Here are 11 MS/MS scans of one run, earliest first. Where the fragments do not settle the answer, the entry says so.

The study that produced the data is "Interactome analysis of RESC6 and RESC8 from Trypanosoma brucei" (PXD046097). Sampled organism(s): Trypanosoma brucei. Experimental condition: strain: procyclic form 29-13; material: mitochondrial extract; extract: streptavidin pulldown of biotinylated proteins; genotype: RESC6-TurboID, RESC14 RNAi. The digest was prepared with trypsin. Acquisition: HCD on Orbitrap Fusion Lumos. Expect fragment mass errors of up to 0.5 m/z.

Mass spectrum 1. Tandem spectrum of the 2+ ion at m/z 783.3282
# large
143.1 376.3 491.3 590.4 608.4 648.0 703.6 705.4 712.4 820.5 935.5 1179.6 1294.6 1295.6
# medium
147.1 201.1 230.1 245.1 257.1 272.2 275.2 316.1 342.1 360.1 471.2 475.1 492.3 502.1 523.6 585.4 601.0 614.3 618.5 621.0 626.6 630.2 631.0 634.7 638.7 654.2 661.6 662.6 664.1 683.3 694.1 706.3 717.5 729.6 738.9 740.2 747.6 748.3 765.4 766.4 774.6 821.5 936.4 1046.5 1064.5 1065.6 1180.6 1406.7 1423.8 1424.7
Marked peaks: nothing assigned
Candidate: not identified

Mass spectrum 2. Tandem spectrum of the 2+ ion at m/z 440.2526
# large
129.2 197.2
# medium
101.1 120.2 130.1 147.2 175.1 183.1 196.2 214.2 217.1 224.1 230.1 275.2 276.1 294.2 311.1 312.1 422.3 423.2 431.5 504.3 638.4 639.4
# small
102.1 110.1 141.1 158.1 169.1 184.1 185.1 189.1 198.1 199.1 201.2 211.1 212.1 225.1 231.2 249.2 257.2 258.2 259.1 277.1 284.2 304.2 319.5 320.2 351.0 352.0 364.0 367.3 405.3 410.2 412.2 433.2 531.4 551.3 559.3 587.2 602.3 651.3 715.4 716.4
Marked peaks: {"y1": 147.2, "y2": 275.2, "y3": 422.3, "y4": 551.3, "y4^2+": 276.1, "y5": 638.4, "y1-18": 129.2, "y2-18": 257.2, "y3-17": 405.3, "b2-18": 224.1, "b3-18": 311.1, "b3-17": 312.1, "b5-18": 587.2, "b6-18": 715.4, "a1": 101.1, "a2": 214.2, "p-18^2+": 431.5, "imm. F": 120.2, "y5 isotope": 639.4}
Candidate: QLSEFKK, probability 0.90

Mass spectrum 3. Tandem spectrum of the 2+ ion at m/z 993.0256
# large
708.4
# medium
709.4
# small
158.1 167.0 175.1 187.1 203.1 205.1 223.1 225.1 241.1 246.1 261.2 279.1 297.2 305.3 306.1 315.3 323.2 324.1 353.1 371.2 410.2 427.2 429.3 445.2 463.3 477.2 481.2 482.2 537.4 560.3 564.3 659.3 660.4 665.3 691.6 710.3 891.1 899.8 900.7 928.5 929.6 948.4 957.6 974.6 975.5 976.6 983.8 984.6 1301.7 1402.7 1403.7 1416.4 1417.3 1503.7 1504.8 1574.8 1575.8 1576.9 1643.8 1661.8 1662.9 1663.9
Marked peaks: nothing assigned
Candidate: no reliable match

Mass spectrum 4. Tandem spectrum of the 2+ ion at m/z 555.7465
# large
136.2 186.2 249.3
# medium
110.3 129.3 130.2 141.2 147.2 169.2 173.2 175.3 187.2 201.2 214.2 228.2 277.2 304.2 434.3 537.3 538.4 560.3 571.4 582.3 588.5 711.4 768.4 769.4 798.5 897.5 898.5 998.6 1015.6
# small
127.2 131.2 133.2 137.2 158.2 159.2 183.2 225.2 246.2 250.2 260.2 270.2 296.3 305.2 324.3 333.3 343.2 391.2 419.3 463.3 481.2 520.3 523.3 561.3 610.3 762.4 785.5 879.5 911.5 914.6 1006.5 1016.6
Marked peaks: {"y1": 175.3, "y2": 304.2, "y3": 419.3, "y4": 582.3, "y5": 768.4, "y6": 897.5, "b2": 214.2, "b3": 343.2, "y1-17": 158.2, "a2": 186.2, "imm. Y": 136.2, "imm. W": 159.2, "y5 isotope": 769.4, "y6 isotope": 898.5}
Candidate: NVEWYDER, probability 0.95

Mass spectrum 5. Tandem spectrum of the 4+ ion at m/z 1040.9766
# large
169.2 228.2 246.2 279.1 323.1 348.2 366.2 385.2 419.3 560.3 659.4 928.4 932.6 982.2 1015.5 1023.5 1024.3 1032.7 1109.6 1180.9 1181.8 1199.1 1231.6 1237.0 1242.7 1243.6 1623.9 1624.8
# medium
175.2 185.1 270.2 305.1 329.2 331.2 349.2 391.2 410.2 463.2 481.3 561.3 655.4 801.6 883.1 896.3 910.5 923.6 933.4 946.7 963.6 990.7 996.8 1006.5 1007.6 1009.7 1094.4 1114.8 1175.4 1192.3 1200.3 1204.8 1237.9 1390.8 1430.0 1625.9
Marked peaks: nothing assigned
Candidate: unknown

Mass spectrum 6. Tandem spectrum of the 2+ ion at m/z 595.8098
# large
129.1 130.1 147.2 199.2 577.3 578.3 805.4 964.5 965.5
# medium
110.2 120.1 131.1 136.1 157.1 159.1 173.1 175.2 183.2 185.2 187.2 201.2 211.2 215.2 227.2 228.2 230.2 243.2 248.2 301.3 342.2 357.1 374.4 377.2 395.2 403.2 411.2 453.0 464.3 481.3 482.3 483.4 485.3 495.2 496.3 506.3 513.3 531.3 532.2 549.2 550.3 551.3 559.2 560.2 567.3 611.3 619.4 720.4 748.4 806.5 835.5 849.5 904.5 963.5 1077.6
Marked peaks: {"y1": 175.2, "y3": 377.2, "y4": 506.3, "y5": 619.4, "y6": 720.4, "y7": 849.5, "y8": 964.5, "y9": 1077.6, "b2": 227.2, "b3": 342.2, "y1-18": 157.1, "a2": 199.2, "y8 isotope": 965.5}
Candidate: ILDETIEAMR, probability 0.99

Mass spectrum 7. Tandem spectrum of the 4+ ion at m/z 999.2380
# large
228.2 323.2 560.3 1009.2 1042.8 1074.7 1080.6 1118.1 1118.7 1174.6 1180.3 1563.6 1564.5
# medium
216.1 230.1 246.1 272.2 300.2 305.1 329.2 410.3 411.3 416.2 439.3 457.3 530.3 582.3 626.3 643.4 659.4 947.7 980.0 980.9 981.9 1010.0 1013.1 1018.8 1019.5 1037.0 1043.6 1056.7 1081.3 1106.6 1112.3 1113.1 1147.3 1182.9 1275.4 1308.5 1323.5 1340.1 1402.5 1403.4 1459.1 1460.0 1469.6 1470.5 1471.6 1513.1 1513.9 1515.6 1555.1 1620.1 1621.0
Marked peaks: nothing assigned
Candidate: none found

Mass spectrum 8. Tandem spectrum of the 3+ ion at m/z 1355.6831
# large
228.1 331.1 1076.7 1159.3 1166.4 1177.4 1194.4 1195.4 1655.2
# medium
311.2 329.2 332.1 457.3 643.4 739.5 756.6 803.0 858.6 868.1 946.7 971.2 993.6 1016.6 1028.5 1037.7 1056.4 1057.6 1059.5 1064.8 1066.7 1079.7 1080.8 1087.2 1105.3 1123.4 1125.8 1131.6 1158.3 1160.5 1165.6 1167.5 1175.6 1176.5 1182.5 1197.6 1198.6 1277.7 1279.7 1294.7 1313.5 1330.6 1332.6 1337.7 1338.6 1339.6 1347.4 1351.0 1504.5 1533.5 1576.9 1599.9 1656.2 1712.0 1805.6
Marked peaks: nothing assigned
Candidate: unidentified

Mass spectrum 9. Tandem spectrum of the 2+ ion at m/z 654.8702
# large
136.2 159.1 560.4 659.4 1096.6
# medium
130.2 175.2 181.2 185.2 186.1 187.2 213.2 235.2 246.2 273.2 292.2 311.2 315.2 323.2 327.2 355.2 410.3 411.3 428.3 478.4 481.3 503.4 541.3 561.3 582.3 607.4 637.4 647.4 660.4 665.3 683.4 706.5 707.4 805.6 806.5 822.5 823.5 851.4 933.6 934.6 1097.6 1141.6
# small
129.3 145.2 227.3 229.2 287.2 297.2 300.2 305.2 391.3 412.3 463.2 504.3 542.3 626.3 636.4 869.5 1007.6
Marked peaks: {"y1": 175.2, "y4": 478.4, "y5": 607.4, "y6": 706.5, "y7": 805.6, "y8": 933.6, "y9": 1096.6, "b2": 213.2, "b4": 504.3, "y2-17": 305.2, "a2": 185.2, "imm. Y": 136.2, "y6 isotope": 707.4, "y7 isotope": 806.5, "y8 isotope": 934.6, "y9 isotope": 1097.6}
Candidate: VIYQVVEGVFR, probability 0.95

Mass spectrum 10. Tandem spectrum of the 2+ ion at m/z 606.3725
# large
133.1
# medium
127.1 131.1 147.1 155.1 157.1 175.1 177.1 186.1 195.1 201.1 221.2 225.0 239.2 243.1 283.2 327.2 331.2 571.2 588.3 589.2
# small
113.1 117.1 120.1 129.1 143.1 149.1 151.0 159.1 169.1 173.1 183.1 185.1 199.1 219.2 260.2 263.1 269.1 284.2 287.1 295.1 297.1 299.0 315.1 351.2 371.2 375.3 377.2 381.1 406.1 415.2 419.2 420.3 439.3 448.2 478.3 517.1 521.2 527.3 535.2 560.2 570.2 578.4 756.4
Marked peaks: nothing assigned
Candidate: unknown

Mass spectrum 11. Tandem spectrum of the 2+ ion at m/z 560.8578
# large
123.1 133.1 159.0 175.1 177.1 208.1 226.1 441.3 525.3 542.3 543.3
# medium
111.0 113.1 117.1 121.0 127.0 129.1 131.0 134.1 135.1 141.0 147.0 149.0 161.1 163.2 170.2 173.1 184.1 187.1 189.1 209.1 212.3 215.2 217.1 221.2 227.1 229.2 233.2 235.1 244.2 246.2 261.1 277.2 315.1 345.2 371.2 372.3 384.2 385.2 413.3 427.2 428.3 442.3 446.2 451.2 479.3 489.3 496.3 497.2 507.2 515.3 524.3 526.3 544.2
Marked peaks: nothing assigned
Candidate: unassigned